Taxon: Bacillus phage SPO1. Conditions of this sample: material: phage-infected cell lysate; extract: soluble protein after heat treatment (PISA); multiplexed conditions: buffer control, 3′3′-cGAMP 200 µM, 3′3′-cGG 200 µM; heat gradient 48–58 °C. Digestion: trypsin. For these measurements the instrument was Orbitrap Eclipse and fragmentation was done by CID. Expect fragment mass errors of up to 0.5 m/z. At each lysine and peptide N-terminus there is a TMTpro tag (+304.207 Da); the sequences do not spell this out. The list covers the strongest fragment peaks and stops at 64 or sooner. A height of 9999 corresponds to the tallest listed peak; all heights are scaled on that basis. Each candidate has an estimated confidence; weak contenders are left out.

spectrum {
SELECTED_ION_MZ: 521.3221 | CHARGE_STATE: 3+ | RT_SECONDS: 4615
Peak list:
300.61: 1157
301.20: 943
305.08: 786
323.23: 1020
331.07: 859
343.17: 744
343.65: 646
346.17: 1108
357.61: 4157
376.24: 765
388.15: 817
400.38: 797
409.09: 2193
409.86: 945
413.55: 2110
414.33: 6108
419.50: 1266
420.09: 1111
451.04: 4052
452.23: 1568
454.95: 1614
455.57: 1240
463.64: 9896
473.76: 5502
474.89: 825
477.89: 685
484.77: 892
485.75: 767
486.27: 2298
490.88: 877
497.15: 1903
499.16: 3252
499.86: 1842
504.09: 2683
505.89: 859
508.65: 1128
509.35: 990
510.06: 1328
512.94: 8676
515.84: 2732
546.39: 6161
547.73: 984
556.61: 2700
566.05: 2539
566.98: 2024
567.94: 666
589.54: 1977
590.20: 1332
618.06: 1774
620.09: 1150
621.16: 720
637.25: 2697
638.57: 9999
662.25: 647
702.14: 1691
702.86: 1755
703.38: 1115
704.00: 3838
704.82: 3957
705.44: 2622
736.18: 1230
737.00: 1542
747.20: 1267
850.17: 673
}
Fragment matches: b6²⁺ 463.64 | b4²⁺ 357.61 | y1 451.04 | b7²⁺ 499.16 | y3 637.25 | y2 566.05 | b5²⁺ 413.55 | y1 isotope 452.23 | y4 736.18 | b3²⁺ 300.61 | b1 376.24
Call: ASHILVADK - confident, 98%
Chemical formula: C58[13C]14H122N14[15N]4O19
Precursor mass error: -2.6 ppm
Matched intensity: 24%
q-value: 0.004